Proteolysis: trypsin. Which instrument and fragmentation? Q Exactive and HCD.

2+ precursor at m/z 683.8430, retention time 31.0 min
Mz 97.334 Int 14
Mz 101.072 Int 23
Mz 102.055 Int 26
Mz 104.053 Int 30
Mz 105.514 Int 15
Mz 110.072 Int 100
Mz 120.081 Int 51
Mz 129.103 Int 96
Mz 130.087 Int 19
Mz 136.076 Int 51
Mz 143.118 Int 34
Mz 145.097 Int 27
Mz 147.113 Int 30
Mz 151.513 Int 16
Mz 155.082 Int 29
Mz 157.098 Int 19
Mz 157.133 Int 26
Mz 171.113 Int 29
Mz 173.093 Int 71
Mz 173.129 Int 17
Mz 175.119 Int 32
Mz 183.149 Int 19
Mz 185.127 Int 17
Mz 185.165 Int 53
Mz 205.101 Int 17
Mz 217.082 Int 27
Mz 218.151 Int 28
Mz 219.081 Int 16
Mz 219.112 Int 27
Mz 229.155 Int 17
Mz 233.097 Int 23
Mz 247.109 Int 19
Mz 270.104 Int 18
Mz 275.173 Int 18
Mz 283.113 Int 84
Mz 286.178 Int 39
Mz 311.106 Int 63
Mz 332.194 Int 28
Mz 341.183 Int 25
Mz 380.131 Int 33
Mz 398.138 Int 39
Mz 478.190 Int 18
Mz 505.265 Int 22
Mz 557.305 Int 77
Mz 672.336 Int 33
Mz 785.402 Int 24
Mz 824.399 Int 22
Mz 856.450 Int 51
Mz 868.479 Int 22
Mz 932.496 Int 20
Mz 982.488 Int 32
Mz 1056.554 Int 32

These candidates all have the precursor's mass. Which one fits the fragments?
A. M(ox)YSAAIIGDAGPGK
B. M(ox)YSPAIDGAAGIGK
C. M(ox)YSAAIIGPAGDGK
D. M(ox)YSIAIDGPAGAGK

M(ox)YSIAIDGPAGAGK, listed as D. For the b and y ions, the match counts are 4 for A, 4 for B, 4 for C and 10 for D.

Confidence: 90%
What each peak is: 104.05 immonium M; 129.10 y1-18; 130.09 y1-17; 136.08 immonium Y; 147.11 y1; 247.11 b2-64; 275.17 y3; 283.11 a2; 311.11 b2; 332.19 y4; 380.13 b3-18; 398.14 b3; 557.31 y7; 672.34 y8; 785.40 y9; 856.45 y10; 1056.55 y12